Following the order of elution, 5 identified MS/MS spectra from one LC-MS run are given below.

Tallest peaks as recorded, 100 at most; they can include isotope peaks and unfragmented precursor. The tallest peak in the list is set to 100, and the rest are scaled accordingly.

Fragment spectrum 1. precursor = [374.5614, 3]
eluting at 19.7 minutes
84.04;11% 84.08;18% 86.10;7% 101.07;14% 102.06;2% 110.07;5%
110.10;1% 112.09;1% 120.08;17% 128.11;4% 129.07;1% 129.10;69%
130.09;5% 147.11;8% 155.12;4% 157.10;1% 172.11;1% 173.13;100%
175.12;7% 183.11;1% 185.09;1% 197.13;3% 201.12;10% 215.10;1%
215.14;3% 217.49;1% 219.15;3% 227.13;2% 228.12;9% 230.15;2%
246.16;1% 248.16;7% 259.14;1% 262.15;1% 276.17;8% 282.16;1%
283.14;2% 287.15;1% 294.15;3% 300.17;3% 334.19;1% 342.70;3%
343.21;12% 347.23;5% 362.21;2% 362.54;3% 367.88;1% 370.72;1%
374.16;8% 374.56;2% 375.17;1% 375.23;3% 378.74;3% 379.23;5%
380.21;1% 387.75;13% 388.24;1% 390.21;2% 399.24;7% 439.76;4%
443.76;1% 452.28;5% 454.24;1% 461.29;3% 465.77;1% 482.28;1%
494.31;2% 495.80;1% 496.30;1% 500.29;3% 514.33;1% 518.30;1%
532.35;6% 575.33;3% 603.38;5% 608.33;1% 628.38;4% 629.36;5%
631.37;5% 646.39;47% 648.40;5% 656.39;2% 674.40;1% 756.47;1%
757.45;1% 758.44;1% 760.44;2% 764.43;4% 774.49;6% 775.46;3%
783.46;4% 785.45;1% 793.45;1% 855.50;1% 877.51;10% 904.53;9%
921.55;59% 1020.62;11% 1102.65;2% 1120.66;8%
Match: TVFKNGKVTK [firm]
Error: +1.7 ppm | Protein match: Nicotinamide phosphoribosyltransferase (NAMPT, P43490)
Labelled peaks:
ion	m/z
imm(K-17)	84.08
imm(F)	120.08
y1-18	129.10
y1-17	130.09
y1	147.11
a2	173.13
b2-18	183.11
b2	201.12
y2-18	230.15
y2	248.16
int FK	276.17
int KNG	300.17
y3	347.23
precursor^3	374.56
y7-18^2	378.74
y7-17^2	379.23
y7^2	387.75
int FKN	390.21
int NGKV	399.24
y8-18^2	452.28
y5	532.35
y6-18	628.38
y6-17	629.36
y6	646.39
y7	774.49
y8-17	904.53
y8	921.55
y9	1020.62

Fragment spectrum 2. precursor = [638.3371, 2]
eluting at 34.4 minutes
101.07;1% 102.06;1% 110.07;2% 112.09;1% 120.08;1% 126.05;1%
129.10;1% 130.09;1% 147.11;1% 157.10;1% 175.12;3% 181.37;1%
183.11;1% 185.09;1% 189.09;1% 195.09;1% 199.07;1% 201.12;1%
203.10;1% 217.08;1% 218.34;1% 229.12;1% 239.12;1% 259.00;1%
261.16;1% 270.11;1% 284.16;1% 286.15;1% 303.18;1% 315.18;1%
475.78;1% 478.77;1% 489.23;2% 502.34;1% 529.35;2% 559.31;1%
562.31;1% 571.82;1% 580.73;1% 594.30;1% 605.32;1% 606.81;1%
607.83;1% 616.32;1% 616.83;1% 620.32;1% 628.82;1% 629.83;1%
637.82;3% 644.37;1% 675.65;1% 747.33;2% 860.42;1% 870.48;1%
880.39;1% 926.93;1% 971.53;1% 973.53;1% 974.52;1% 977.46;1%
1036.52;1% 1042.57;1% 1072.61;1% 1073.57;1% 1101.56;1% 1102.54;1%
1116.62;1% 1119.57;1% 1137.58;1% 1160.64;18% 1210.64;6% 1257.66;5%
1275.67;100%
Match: DTATSRDIIQR [good]
Error: +1.4 ppm | Protein match: Neuron navigator 3 (NAV3, Q8IVL0)
Labelled peaks:
ion	m/z
imm(Q)	101.07
imm(R-17)	112.09
y1	175.12
a2	189.09
b2-18	199.07
b2	217.08
b3-18	270.11
y2-17	286.15
y2	303.18
y4	529.35
y10-18^2	571.82
precursor-17^2	629.83
y5	644.37
b7	747.33
b8	860.42
y7-17	870.48
y8-17	971.53
y9-17	1042.57
a10	1073.57
b10	1101.56
y10	1160.64
precursor	1275.67

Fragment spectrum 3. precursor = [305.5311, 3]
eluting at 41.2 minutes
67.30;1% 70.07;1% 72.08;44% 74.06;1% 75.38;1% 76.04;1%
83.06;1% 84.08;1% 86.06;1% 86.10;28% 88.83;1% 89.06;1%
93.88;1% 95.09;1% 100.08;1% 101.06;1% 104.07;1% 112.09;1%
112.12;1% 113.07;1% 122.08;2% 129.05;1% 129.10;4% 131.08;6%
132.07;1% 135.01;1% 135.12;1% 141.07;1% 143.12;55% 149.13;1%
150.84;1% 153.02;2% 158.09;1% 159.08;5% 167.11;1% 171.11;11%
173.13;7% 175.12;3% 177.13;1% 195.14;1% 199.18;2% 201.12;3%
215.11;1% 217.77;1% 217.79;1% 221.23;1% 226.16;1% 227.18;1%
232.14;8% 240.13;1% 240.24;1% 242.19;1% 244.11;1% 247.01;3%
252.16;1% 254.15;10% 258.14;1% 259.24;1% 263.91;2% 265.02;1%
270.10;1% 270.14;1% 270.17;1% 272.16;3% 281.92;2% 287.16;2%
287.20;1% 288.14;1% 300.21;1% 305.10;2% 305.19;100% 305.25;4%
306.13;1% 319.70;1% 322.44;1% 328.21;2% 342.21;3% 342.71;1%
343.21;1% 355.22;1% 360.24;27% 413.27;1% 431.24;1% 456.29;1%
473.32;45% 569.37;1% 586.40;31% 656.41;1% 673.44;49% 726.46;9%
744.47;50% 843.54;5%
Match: AVASLLKGR [firm]
Error: +0.6 ppm | Protein match: G-protein coupled receptor 143 (GPR143, P51810)
Labelled peaks:
ion	m/z
imm(V)	72.08
imm(K-17)	84.08
imm(L/I)	86.10
imm(R-17)	112.09
int AS-28	131.08
int AS-18	141.07
a2	143.12
y1-17	158.09
int AS	159.08
b2	171.11
int SL-28	173.13
y1	175.12
int LL-28	199.18
int SL	201.12
y2-17	215.11
int LL	227.18
y2	232.14
int VAS-18	240.13
int LK	242.19
int ASL-18	254.15
int VAS	258.14
int ASL	272.16
y6-18^2	328.21
y3-17	343.21
y3	360.24
y8-18^2	413.27
y4-17	456.29
y4	473.32
y5-17	569.37
y5	586.40
y6-17	656.41
y6	673.44
y7-18	726.46
y7	744.47
y8	843.54

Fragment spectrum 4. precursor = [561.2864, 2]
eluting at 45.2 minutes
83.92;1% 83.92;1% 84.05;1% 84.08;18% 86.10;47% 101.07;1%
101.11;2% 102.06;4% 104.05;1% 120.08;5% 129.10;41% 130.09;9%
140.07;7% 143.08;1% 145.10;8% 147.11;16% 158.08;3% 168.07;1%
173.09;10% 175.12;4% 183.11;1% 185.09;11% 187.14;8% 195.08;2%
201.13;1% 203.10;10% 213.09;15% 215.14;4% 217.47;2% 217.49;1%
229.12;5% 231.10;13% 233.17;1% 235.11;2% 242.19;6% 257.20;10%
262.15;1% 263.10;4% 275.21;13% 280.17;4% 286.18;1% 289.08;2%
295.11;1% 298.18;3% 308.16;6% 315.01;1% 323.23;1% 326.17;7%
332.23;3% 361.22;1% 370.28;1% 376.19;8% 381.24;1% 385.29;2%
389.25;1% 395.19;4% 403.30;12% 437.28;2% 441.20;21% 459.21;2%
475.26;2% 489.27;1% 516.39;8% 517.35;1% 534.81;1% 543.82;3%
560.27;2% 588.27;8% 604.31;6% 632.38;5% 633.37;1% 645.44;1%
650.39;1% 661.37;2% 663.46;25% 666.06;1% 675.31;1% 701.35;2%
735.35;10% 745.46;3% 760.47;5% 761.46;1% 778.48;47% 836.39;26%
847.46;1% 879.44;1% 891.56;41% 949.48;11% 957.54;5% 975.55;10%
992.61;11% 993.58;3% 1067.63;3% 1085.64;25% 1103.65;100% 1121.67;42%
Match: TAITMENVSR [firm]
Error: +3.2 ppm | Protein match: PR domain zinc finger protein 4 (PRDM4, Q9UKN5)
Labelled peaks:
ion	m/z
imm(E-18)	84.05
imm(L/I)	86.10
imm(E)	102.06
imm(M)	104.05
a2	145.10
b2	173.09
y1	175.12
y2	262.15
b3	286.18
y3	361.22
y4	475.26
y5	604.31
y6	735.35
y7	836.39
y8	949.48
Looks chimeric with: ETIDFLKKK (2+), giving y1 147.11, b2 231.10, y2 275.21, y3 403.30, b4 459.21, y4 516.39, y5 663.46, y6 778.48, y7 891.56, b8 975.55, y8 992.61

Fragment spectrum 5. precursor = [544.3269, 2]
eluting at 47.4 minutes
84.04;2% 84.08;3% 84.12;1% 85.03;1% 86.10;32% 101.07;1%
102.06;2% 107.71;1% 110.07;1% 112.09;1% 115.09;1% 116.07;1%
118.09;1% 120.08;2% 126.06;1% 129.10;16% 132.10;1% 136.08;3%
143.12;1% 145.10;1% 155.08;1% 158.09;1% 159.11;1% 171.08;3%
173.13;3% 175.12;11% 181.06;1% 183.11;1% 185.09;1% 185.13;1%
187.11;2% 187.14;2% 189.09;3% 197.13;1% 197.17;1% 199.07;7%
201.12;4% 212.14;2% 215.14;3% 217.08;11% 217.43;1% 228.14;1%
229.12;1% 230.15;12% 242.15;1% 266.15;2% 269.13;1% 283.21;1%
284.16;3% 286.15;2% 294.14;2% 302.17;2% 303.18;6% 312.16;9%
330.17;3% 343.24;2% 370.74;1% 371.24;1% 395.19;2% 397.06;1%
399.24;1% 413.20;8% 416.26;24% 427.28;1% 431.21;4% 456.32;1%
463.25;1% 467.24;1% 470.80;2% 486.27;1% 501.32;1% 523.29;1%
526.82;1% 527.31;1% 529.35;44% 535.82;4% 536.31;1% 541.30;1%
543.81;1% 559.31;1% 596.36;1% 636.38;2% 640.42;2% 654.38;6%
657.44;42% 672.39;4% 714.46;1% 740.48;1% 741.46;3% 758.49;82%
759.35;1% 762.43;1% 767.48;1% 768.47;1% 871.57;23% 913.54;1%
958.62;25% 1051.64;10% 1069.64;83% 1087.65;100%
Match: ESITKIIQR [firm]
Error: -0.4 ppm | Protein match: Son of sevenless homolog 1 (SOS1, Q07889)
Labelled peaks:
ion	m/z
imm(E-18)	84.04
imm(K-17)	84.08
imm(L/I)	86.10
imm(Q)	101.07
a1	102.06
imm(R-17)	112.09
y1-17	158.09
int SI-28	173.13
y1	175.12
int SI-18	183.11
int IT-28	187.14
a2	189.09
int IT-18	197.13
b2-18	199.07
int SI	201.12
int TK-18	212.14
int IT	215.14
b2	217.08
int TK	230.15
int IQ	242.15
y2-17	286.15
a3	302.17
y2	303.18
b3-18	312.16
b3	330.17
int ITK	343.24
y6-18^2	370.74
y6-17^2	371.24
y3-17	399.24
b4-18	413.20
y3	416.26
y7-18^2	427.28
b4	431.21
int ITKI	456.32
y8-18^2	470.80
y4	529.35
b5-18	541.30
b5	559.31
y5-17	640.42
b6-18	654.38
y5	657.44
b6	672.39
y6-18	740.48
y6-17	741.46
y6	758.49
y7	871.57
b8	913.54
precursor	1087.65

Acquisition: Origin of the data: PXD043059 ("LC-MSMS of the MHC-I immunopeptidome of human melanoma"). The sample comes from Homo sapiens. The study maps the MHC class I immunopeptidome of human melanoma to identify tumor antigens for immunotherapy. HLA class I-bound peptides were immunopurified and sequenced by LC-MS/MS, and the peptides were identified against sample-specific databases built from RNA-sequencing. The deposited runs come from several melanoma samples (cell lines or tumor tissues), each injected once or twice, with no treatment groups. Recorded for this sample: extract: MHC class I immunoprecipitated peptides. Measurement was carried out with no protease digestion. The mass spectrometer was orbitrap.